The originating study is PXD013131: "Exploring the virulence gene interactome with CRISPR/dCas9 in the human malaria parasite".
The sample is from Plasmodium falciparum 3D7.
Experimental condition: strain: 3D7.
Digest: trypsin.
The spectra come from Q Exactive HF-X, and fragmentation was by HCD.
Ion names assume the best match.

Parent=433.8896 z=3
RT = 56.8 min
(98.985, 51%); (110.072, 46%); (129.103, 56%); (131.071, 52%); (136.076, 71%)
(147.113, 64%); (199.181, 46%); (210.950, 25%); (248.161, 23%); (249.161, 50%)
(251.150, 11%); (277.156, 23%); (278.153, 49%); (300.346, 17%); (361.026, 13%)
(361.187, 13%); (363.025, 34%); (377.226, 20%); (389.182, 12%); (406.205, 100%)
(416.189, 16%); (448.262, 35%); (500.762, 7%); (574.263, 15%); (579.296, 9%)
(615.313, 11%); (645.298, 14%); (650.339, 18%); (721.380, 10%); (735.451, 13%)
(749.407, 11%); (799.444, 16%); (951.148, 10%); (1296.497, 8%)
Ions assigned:
147.11,y1
278.15,y2
377.23,y3
448.26,y4
579.30,y5
650.34,y6
749.41,y7
361.19,b7++
129.10,y1-H2O
110.07,immonium H
Likeliest peptide: NDALHVAMAVMK
Estimated probability: 99%
Calculated monoisotopic mass: 1298.6475 Da
Error: -0.4 ppm
Bonds covered: 7 of 11
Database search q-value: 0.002
From protein: Rhomboid-like protease (PF3D7_0506900, Q8I433)
Location: 652-663
Order taken from the database: N1-H5